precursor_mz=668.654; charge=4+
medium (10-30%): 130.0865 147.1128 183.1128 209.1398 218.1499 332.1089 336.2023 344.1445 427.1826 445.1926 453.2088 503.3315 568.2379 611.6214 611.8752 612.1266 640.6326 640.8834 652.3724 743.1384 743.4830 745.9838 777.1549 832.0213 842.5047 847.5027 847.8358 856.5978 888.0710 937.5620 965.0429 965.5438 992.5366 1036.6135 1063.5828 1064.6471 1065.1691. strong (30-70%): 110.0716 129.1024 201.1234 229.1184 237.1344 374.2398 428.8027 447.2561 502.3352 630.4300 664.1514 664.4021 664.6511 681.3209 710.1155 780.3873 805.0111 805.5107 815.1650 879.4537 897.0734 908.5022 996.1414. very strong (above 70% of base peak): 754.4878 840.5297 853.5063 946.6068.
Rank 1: LDDTVHVVIATPGRILDLIKKGVAK
Conf.: 0.99
Other candidates: none in contention
PTMs: none
Elemental formula: C121H211N33O34
Calculated mass: 2670.5796 Da
Explained intensity: 85%
Bonds covered: 18 of 24
Species: Homo sapiens
Order not shown by the fragments: P12-D17, G22-V23
Assigned peaks:
| m/z | ion |
|---|---|
| 147.1128 | y1 |
| 218.1499 | y2 |
| 374.2398 | y4 |
| 502.3352 | y5 |
| 630.4300 | y6 |
| 856.5978 | y8 |
| 428.8027 | y8++ |
| 754.4878 | y14++ |
| 503.3315 | y14+++ |
| 805.0111 | y15++ |
| 840.5297 | y16++ |
| 897.0734 | y17++ |
| 946.6068 | y18++ |
| 996.1414 | y19++ |
| 710.1155 | y20+++ |
| 743.1384 | y21+++ |
| 815.1650 | y23+++ |
| 611.6214 | y23++++ |
| 853.5063 | y24+++ |
| 229.1184 | b2 |
| 344.1445 | b3 |
| 445.1926 | b4 |
| 681.3209 | b6 |
| 780.3873 | b7 |
| 879.4537 | b8 |
| 992.5366 | b9 |
| 1063.5828 | b10 |
| 908.5022 | b17++ |
| 965.0429 | b18++ |
| 842.5047 | b24+++ |
| 129.1024 | y1-H2O |
| 130.0865 | y1-NH3 |
| 832.0213 | y16-NH3++ |
| 888.0710 | y17-H2O++ |
| 427.1826 | b4-H2O |
| 201.1234 | a2 |
| 664.1514 | precursor-H2O++++ |
| 664.4021 | precursor-NH3++++ |
| 209.1398 | int VH-CO |
| 237.1344 | int VH |
| 332.1089 | int DDT |
| 336.2023 | int VHV |
| 453.2088 | int DTVH |
| 110.0716 | immonium H |
| 611.8752 | y23++++ M+1 |
| 612.1266 | y23++++ M+2 |
| 664.6511 | precursor-NH3++++ M+1 |
| 805.5107 | y15++ M+1 |
| 965.5438 | b18++ M+1 |

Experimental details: This sample is of Homo sapiens origin. The proteins had been digested by trypsin. Fragmentation was done with HCD.